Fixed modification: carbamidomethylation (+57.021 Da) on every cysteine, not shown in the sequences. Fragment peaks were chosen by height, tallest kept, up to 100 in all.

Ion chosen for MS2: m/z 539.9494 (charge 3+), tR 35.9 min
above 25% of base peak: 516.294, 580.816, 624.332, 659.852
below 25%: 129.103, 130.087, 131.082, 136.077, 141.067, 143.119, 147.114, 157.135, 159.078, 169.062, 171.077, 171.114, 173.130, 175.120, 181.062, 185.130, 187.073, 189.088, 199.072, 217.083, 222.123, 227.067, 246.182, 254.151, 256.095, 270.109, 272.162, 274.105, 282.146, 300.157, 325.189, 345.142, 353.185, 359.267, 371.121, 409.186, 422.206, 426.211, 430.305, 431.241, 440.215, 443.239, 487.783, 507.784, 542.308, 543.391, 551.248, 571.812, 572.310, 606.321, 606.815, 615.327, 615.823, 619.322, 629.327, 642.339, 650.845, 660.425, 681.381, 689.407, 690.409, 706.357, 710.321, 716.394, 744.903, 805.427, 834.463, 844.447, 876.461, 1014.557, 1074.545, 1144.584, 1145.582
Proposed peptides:
1. EGLASEGLYRVPGNR (prob. 99%)
Mods: none
Formula: C69H112N22O23
Explained intensity: 87%
Species: Trichoplusia ni
Residues the ladder does not order: Y9-R10, P12-N14
Fragment annotation: 624.332 [y11²⁺], 659.852 [y12²⁺], 516.294 [y9²⁺], 580.816 [y10²⁺], 282.146 [b3-H2O], 443.239 [y4], 187.073 [b2], 716.394 [y13²⁺], 744.903 [y14²⁺], 254.151 [int(VPG)], 650.845 [y12-H2O²⁺], 169.062 [b2-H2O], 615.823 [y11-NH3²⁺], 175.120 [y1], 615.327 [y11-H2O²⁺], 159.078 [a2], 844.447 [y7-NH3], 431.241 [y7²⁺], 542.308 [y5], 143.119 [int(GL-CO)], 572.310 [y10-H2O²⁺ M+1], 300.157 [b3], 681.381 [y6-NH3], 426.211 [y4-NH3], 1014.557 [y9-NH3], 487.783 [y8²⁺], 136.077 [immonium Y], 571.812 [y10-H2O²⁺], 199.072 [int(SE-H2O)], 217.083 [int(SE)], 157.135 [int(LA-CO)], 274.105 [int(SEG)], 185.130 [int(LA)], 353.185 [b4-H2O], 171.114 [int(GL)], 189.088 [int(SE-CO)], 440.215 [b5-H2O], 272.162 [a3], 222.123 [y4²⁺], 507.784 [y9-NH3²⁺], 256.095 [int(SEG-H2O)], 345.142 [int(ASEG)]

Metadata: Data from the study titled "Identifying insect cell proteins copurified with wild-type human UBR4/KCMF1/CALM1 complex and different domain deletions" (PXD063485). Species: Trichoplusia ni. Recorded for this sample: strain: High Five cells; material: purified recombinant human UBR4/KCMF1/CALM1 complex with copurified insect proteins; extract: HisTrap affinity and size-exclusion purification. Enzyme used for proteolysis: trypsin. MS/MS on Orbitrap Exploris 480, fragmentation by HCD.